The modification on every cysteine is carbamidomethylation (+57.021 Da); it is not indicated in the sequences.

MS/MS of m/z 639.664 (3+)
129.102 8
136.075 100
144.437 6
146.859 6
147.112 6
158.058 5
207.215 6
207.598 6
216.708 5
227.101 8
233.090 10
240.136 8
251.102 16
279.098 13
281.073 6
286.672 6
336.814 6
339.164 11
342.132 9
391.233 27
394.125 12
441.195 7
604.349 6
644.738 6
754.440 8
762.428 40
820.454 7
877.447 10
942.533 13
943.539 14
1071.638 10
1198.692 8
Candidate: YDDPEVQKD[Dehydrated]IKNVPFK, high, 85% or something unlisted, very low, 15%
Modified residues: dehydration on D9
Chemical formula: C88H133N21O27
Backbone bonds with an ion: 8 of 15
Source protein: Stress-70 protein, mitochondrial (HSPA9, P38646)
Stretches of unproven order: P4-V6, Q7-K8, D9-K11, N12-V13, P14-F15
Identified fragments: 147.112 [y1]; 391.233 [y3]; 604.349 [y5]; 942.533 [y8]; 1198.692 [y10]; 762.428 [y13(2+)]; 877.447 [y15(2+)]; 279.098 [b2]; 394.125 [b3]; 129.102 [y1-H2O]; 251.102 [a2]; 227.101 [int PE]; 441.195 [int DPEV]; 136.075 [immonium Y]; 943.539 [y8 isotope]

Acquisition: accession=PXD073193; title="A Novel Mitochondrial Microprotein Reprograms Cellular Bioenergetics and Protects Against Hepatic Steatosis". Source organism: Homo sapiens. The study looks for proteins that interact with MNP33, a newly found 28-amino-acid mitochondrial microprotein that protects against hepatic steatosis. Proteins were immunoprecipitated from human cells, run on a gel, and excised bands were analysed by LC-MS/MS in duplicate experiments. Sample conditions: extract: immunoprecipitate, in-gel tryptic digest. The protease used was trypsin. Instrument = Orbitrap Exploris 480; fragmentation = HCD.